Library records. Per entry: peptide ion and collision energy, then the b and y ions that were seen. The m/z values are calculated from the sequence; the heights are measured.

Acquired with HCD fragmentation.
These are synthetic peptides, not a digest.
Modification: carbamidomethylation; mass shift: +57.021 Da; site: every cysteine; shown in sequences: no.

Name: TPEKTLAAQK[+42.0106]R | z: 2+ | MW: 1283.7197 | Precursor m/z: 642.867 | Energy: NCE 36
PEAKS
175.119(10) (y1),199.108(25) (b2),328.150(10) (b3),
345.224(4) (y2),456.245(14) (b4),473.283(5) (y3),
479.296(15) (y8^2),543.817(1) (y9^2),544.320(30) (y4),
557.293(6) (b5),592.343(19) (y10^2),615.357(51) (y5),
670.377(2) (b6),728.441(55) (y6),741.414(3) (b7),
812.451(4) (b8),829.489(100) (y7),957.584(36) (y8),
1086.627(26) (y9),1183.679(1) (y10)

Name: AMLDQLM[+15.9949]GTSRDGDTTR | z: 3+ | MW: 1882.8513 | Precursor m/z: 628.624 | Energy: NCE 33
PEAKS
175.119(17) (y1),203.085(57) (b2),276.167(2) (y2),
316.169(3) (b3),377.214(39) (y3),410.699(3) (y7^2),
431.196(3) (b4),454.215(9) (y8^2),504.739(3) (y9^2),
533.250(30) (y10^2),549.263(34) (y5),606.767(41) (y11^2),
663.309(40) (y12^2),664.290(17) (y6),672.339(7) (b6),
727.339(42) (y13^2),784.852(100) (y14^2),841.394(79) (y15^2)

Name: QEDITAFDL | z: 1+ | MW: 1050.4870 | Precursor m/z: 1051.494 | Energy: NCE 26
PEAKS
247.129(8) (y2),258.108(31) (b2),373.135(100) (b3),
394.197(24) (y3),465.234(10) (y4),486.219(85) (b4),
566.282(41) (y5),587.267(61) (b5),658.304(85) (b6),
679.366(13) (y6),805.373(72) (b7),920.400(68) (b8)

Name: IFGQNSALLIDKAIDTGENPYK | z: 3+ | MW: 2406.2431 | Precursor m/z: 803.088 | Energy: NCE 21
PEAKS
261.160(23) (b2),732.372(3) (y13^2),742.927(3) (b14^2),
788.914(6) (y14^2),800.441(3) (b15^2),808.384(3) (y7),
845.457(3) (y15^2),880.975(6) (y16^2),923.411(6) (y8),
924.491(10) (y17^2),981.513(16) (y18^2),1045.542(6) (y19^2),
1074.053(100) (y20^2),1147.587(16) (y21^2)

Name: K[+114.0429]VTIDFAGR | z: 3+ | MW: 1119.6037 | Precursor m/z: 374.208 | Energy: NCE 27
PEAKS
175.119(18) (y1),222.134(2) (b3^2),225.627(6) (y4^2),
232.140(48) (y2),303.178(95) (y3),342.214(30) (b2),
443.261(60) (b3),450.246(79) (y4),556.345(14) (b4),
565.273(100) (y5),671.372(22) (b5),678.357(19) (y6),
779.405(5) (y7),818.441(3) (b6),878.473(3) (y8)